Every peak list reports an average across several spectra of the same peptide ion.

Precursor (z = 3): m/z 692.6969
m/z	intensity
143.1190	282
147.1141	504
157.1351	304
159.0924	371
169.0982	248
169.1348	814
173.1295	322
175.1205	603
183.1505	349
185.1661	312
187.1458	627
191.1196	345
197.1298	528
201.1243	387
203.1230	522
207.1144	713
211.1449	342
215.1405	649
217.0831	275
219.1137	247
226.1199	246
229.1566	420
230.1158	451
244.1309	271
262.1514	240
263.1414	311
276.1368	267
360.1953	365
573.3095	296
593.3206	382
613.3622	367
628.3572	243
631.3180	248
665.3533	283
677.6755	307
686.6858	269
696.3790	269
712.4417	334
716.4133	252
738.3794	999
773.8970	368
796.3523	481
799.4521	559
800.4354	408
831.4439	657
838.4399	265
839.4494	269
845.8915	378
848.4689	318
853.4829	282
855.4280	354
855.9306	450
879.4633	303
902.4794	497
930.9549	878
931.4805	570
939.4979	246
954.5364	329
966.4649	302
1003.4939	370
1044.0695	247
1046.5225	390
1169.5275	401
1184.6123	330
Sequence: RAFLIDDAKDIQEEWVK
Probability correct: 90%
Mods: none
Calculated monoisotopic mass: 2075.0688 Da
Taxon: Escherichia coli
Peak identities: 831.4439 b7; 147.1141 y1; 902.4794 b8; 229.1566 y2-NH3; 1046.5225 y8; 159.0924 imm(W); 573.3095 b10++; 716.4133 b6

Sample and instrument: The biological source of the sample is Escherichia coli. Fragmentation mode: HCD.